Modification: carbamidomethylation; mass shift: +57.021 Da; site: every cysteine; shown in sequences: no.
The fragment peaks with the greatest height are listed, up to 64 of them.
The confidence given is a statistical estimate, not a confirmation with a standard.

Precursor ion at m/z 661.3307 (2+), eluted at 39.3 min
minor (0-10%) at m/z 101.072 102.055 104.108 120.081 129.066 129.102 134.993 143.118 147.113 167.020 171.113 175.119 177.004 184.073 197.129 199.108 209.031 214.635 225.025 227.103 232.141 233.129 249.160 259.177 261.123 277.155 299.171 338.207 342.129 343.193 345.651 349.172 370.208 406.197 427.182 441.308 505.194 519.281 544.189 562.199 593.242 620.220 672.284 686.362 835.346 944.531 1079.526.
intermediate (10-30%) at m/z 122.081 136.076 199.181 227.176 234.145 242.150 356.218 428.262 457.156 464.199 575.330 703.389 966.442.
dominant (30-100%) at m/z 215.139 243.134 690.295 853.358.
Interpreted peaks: y(1) +K = 147.113, y(2) +S = 234.145, y(3) +D = 349.172, y(4) +D = 464.199, y(5) +E = 593.242, y(6) +P = 690.295, y(6)++ = 345.651, y(7) +Y = 853.358, y(7)++ = 427.182, y(8) +I = 966.442, y(9) +I = 1079.526, b(2) +LE = 243.134, b(3) +I = 356.218, y(1)-H2O = 129.102, y(6)-H2O = 672.284, y(7)-H2O = 835.346, b(3)-H2O = 338.207, a(2) = 215.139, internal-PE-CO = 199.108, internal-II-CO = 199.181, internal-PE = 227.103, internal-II = 227.176, internal-YP-CO = 233.129, internal-IY-CO = 249.160, internal-YP = 261.123, internal-IY = 277.155, internal-PED = 342.129, internal-PEDD = 457.156, internal-YPED = 505.194, internal-EIIY = 519.281, internal-PEDDS = 544.189, imm E = 102.055, imm Y = 136.076
Candidate sequences:
1. LEIIYPEDDSK (near certain, 99%)
Formula: C59H92N12O22; Monoisotopic mass: 1320.6449 Da; Error: +1.5 ppm; Share of listed intensity explained: 71%; Backbone bonds with an ion: 9 of 10; Residues whose order the peaks leave open: L1-E2

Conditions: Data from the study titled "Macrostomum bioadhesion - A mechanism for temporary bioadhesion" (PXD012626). The sample is from Macrostomum lignano. Sample details: strain: DV1. Digestion enzyme: trypsin. The mass spectrometer used was Q Exactive, with HCD as the fragmentation method.